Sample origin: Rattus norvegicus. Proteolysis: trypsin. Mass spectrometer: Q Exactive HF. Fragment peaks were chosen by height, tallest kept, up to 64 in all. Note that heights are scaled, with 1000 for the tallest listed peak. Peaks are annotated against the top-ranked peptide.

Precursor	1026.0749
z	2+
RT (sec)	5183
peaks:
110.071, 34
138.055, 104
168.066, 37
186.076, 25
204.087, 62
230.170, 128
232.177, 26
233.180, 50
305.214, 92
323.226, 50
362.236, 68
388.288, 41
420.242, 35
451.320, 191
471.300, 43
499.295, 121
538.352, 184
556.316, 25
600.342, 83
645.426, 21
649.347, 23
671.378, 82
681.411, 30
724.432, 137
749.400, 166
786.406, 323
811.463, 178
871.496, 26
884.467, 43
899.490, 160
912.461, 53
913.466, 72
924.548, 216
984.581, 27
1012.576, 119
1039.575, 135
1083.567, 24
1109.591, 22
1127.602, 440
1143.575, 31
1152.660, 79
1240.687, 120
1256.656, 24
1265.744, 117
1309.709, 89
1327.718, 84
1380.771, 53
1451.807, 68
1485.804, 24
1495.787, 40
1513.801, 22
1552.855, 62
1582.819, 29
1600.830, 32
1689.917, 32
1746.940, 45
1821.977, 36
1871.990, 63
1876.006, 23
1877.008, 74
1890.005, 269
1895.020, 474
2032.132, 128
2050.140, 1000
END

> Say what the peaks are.
ion	m/z
y1	451.320
y2	538.352
y3	724.432
y4	811.463
y5	924.548
y6	1039.575
y7	1152.660
y8	1265.744
y9	1380.771
y10	1451.807
y11	1552.855
y12	1689.917
b1	362.236
b2	499.295
b3	600.342
b4	671.378
b5	786.406
b6	899.490
b7	1012.576
b8	1127.602
b9	1240.687
b10	1327.718
b11	1513.801
b12	1600.830
b8-H2O	1109.591
b10-H2O	1309.709
b11-H2O	1495.787
b12-H2O	1582.819
a2	471.300
a6	871.496
a7	984.581
a11	1485.804
imm. H	110.071
whole tag	305.214

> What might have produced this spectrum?
- [TMTpro]-GHTADLLDLSWSK[TMTpro] | 99%

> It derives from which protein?
WD repeat-containing protein 44 (Wdr44, Q9R037), residues 600 to 612.

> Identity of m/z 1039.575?
The ion y6 gives the peak at m/z 1039.575; it corresponds to the last 6 residues (DLSWSK), charge 1+.